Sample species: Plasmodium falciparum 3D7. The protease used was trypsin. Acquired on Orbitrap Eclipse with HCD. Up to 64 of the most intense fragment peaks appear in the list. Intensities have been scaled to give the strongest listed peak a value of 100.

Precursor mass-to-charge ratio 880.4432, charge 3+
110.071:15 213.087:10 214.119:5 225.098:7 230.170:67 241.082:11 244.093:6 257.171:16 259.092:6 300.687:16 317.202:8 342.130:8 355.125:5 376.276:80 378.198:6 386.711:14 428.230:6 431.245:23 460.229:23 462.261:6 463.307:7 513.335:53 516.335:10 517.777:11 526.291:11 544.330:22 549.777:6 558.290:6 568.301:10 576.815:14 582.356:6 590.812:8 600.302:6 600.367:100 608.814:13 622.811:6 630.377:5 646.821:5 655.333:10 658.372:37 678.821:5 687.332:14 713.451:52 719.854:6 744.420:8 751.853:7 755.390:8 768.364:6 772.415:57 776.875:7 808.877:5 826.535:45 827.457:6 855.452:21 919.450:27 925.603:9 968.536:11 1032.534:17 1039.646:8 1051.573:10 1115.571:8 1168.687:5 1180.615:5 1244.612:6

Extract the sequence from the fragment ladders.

For the precursor at m/z 880.4432 in charge state 3+, the neutral mass is 2638.308 Da.

y ions read from the C-terminal end; the starting point is water plus a proton (19.018):
y1 376.276: +357.258 = K(+229.16)
y2 513.335: +137.059 = H
y3 600.367: +87.032 = S
y4 713.451: +113.084 = L/I
y5 826.535: +113.084 = L/I
y6 925.603: +99.068 = V
y7 1039.646: +114.043 = N
y8 1168.687: +129.041 = E
What remains between the final y ion and the whole peptide (MH+)? 1470.63 = residues not identified by this step

We read the b series from the N-terminus, starting from a proton (1.007):
b1 317.202: +316.195 = S with the terminal +229.16
b2 431.245: +114.043 = N
b3 544.330: +113.085 = L/I
b4 658.372: +114.042 = N
b5 772.415: +114.043 = N
b6 919.450: +147.035 = M(+15.99)
b7 1032.534: +113.084 = L/I

Given the precursor mass, the b ion at 1032.534 and the y ion at 1168.687 break bonds that are 439.10 apart: residues not identified by this step

These singly charged ions give only part of the sequence: [+229.1629]-SNLNNM[+15.9949]L[439.10]ENVLLSHK[+229.1629]. Each L may be isoleucine.

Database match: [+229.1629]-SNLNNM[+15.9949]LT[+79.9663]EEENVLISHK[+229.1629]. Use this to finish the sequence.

The gap of 439.10 is T[+79.9663]EE, calculated 439.099.
Calculated mass 2638.308 Da; observed 2638.308 Da.

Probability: 99%
Fragment ions:
  110.071 imm H
  214.119 int(NV)
  225.098 int(SH)
  230.170 whole tag
  241.082 int(EE-H2O)
  244.093 int(EN)
  257.171 y2²⁺
  259.092 int(EE)
  300.687 y3²⁺
  317.202 b1
  376.276 y1
  431.245 b2
  463.307 y6²⁺
  513.335 y2
  516.335 a3
  544.330 b3
  582.356 y3-H2O
  600.367 y3
  630.377 a4
  658.372 b4
  713.451 y4
  744.420 a5
  755.390 b5-NH3
  772.415 b5
  826.535 y5
  855.452 b6-CH4SO
  919.450 b6
  925.603 y6
  968.536 b7-CH4SO
  1032.534 b7
  1039.646 y7
  1115.571 b8-H3PO4
  1168.687 y8
  1244.612 b9-H3PO4